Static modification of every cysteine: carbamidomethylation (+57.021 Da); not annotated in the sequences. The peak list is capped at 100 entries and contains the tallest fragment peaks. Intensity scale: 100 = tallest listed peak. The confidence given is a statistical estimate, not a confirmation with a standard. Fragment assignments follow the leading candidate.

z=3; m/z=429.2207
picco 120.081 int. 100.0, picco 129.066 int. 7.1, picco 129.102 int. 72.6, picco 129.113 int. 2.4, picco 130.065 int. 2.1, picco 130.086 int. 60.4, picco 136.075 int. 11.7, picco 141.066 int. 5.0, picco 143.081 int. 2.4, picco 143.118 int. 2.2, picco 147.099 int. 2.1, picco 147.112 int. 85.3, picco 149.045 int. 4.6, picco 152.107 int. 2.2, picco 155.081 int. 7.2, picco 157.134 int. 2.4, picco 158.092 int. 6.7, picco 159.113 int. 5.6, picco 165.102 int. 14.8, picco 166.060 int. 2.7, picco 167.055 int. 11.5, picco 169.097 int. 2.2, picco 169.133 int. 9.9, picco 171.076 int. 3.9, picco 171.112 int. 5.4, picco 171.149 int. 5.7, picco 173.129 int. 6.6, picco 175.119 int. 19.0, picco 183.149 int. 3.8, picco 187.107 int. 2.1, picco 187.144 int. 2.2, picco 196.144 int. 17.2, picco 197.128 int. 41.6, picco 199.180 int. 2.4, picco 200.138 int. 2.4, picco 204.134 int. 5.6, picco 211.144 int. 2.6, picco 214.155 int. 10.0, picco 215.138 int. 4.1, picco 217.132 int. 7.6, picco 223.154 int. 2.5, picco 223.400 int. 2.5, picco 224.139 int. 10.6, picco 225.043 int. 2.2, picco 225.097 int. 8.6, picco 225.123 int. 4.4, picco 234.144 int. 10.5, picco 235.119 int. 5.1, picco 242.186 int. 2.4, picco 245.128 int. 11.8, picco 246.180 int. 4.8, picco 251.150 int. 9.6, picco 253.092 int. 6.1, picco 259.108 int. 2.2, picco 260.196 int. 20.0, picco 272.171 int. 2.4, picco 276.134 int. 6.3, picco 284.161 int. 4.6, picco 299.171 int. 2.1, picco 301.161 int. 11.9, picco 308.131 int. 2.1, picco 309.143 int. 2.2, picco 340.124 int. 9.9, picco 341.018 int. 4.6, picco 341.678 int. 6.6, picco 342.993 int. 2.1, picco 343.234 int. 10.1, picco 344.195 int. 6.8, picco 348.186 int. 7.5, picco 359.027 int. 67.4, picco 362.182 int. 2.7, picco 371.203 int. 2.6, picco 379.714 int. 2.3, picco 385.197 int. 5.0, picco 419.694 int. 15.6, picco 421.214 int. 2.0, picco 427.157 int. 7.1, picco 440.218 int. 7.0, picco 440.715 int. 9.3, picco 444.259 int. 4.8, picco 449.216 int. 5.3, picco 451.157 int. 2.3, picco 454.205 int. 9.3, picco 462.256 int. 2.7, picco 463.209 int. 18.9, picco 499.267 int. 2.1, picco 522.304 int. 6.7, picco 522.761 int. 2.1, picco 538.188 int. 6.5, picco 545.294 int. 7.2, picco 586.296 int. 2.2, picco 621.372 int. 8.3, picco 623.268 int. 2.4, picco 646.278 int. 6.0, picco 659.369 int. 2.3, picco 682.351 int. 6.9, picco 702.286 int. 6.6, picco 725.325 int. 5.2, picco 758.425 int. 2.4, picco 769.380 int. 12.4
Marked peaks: 147.11 -> y1, 246.18 -> y2, 343.23 -> y3, 545.29 -> y5, 682.35 -> y6, 341.68 -> y6²⁺, 769.38 -> y7, 385.20 -> y7²⁺, 449.22 -> y8²⁺, 522.76 -> y9²⁺, 129.10 -> y1-H2O, 130.09 -> y1-NH3, 440.22 -> y8-H2O²⁺, 440.72 -> y8-NH3²⁺, 224.14 -> b2-H2O, 225.12 -> b2-NH3, 371.20 -> b3-H2O, 499.27 -> b4-H2O, 586.30 -> b5-H2O, 362.18 -> b6-H2O²⁺, 419.69 -> b7-H2O²⁺, 463.21 -> b8-H2O²⁺, 214.16 -> a2, 284.16 -> internal-SPV, 340.12 -> internal-SHD, 427.16 -> internal-SHDS, 120.08 -> imm F
Peptide candidates: {"QLFQSHDSPVK": "near certain, 99%"}
PTMs: none; Monoisotopic mass: 1284.6463 Da; Mass error: -4.6 ppm; Explained intensity: 49%; Cleavages seen: 8 of 10; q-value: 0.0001; Protein's organism: Mus musculus; Neutral mass: 1284.640 Da; Stretches of unproven order: Q1-L2, D7-S8

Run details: The sample was obtained from Mus musculus. Sample details: material: male germ cells; fraction: fraction 2. The digesting enzyme was trypsin. MS/MS on Q Exactive HF, fragmentation by HCD.